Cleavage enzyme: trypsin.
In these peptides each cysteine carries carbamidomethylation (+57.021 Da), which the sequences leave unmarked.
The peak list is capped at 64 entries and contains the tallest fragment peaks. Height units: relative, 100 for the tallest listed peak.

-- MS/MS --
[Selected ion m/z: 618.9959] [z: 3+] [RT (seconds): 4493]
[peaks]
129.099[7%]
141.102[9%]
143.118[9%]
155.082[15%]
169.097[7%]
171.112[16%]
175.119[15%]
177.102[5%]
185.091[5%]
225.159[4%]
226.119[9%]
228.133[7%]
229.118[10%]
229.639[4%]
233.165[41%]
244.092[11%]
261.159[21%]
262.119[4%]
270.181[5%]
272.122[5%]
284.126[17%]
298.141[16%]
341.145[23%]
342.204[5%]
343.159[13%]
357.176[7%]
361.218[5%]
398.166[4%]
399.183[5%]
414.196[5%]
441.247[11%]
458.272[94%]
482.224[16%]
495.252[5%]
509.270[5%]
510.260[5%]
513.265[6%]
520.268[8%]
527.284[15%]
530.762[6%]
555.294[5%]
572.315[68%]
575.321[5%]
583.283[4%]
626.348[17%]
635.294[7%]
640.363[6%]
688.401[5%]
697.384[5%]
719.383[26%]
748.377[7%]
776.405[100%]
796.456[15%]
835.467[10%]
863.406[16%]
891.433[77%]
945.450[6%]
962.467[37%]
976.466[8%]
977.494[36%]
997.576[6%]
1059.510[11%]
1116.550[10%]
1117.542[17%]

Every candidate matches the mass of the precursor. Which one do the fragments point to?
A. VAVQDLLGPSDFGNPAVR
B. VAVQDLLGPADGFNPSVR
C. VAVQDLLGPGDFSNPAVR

Answer: B (VAVQDLLGPADGFNPSVR).

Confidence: confident
Peak labels: 141.102 [int. PA-CO], 143.118 [a2], 155.082 [int. GP], 169.097 [int. PA], 171.112 [b2], 175.119 [y1], 185.091 [int. PS], 226.119 [int. GPA], 228.133 [int. VQ], 229.118 [int. DL], 229.639 [y4++], 244.092 [int. QD], 262.119 [int. FN], 270.181 [b3], 284.126 [int. PAD], 341.145 [int. GPAD], 342.204 [int. DLL], 343.159 [int. VQD], 357.176 [int. QDL], 361.218 [y3], 414.196 [int. AVQD], 441.247 [y4-NH3], 458.272 [y4], 495.252 [b5-H2O], 513.265 [b5], 555.294 [y5-NH3], 572.315 [y5], 626.348 [b6], 719.383 [y6], 776.405 [y7], 796.456 [b8], 891.433 [y8], 945.450 [y9-NH3], 962.467 [y9], 1059.510 [y10], 1116.550 [y11]